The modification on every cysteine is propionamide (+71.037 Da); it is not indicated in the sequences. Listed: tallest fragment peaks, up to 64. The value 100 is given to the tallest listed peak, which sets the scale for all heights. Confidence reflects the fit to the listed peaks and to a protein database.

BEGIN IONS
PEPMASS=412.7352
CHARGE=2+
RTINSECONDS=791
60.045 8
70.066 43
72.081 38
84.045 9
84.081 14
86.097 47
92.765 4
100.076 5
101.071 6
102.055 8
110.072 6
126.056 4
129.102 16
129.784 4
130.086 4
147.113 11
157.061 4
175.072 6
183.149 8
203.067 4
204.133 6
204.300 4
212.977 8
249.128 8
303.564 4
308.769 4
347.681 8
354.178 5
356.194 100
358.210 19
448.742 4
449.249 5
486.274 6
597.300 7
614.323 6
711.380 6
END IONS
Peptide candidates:
1. LPQQPGGK: 99%
PTMs: none
Monoisotopic mass: 823.4552 Da
Precursor mass error: +0.8 ppm
Peaks accounted for:
147.113 y1
204.133 y2
358.210 y4
486.274 y5
614.323 y6
711.380 y7
356.194 y7(2+)
129.102 y1-H2O
130.086 y1-NH3
597.300 y6-NH3
347.681 y7-NH3(2+)
449.249 b4-H2O
183.149 a2
354.178 int. PQQ
70.066 immonium P
84.045 immonium Q-NH3
84.081 immonium K-NH3
86.097 immonium L/I
101.071 immonium Q

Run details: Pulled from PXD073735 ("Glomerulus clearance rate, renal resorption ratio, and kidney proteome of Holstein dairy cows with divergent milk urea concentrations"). Species of origin: Bos taurus. Sample conditions: strain: German Holstein; material: kidney cortex and medulla; medium: total mixed ration, 15% crude protein. The proteins were cleaved with trypsin. The spectra were recorded on Q Exactive HF.